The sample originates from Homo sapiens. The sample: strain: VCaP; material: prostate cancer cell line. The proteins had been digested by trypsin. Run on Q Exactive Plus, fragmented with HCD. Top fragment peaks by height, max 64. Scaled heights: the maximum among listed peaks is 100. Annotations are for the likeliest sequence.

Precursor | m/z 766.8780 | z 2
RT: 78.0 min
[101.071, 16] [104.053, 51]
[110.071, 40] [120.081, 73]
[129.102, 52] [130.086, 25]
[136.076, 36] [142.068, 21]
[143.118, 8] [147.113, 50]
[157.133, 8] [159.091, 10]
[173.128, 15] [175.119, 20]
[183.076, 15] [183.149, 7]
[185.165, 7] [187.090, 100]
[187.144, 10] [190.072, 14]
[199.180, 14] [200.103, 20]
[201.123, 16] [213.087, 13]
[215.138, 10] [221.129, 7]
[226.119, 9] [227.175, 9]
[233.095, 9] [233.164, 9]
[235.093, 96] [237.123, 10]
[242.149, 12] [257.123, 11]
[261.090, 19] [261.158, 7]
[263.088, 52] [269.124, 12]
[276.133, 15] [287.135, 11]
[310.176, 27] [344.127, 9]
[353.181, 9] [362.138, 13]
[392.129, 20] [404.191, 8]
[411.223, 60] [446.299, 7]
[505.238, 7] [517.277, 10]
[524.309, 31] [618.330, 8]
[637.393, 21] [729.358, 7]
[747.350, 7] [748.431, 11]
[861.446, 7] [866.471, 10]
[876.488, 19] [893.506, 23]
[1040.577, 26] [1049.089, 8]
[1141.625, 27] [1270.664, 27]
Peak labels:
147.113	y1
310.176	y2
411.223	y3
524.309	y4
637.393	y5
893.506	y7
1040.577	y8
1141.625	y9
1270.664	y10
263.088	b2
392.129	b3
129.102	y1-H2O
130.086	y1-NH3
748.431	y6-NH3
876.488	y7-NH3
235.093	a2
187.144	internal IT-CO
199.180	internal LI-CO
215.138	internal IT
227.175	internal LI
233.095	internal ME-CO
242.149	internal QL
257.123	internal QQ
261.090	internal ME
276.133	internal FQ
344.127	internal MET-H2O
362.138	internal MET
404.191	internal FQQ
505.238	internal TFQQ
517.277	internal FQQL
101.071	immonium Q
104.053	immonium M
120.081	immonium F
136.076	immonium Y
Proposed peptide: MMETFQQLITYK
Conf.: 0.99
Next best: none in contention
Modifications: none
Theoretical neutral mass: 1531.7415 Da
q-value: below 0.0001
Source protein: Ubiquitin-protein ligase E3A (UBE3A, Q05086)
Position in protein: 339-350
Stretches of unproven order: none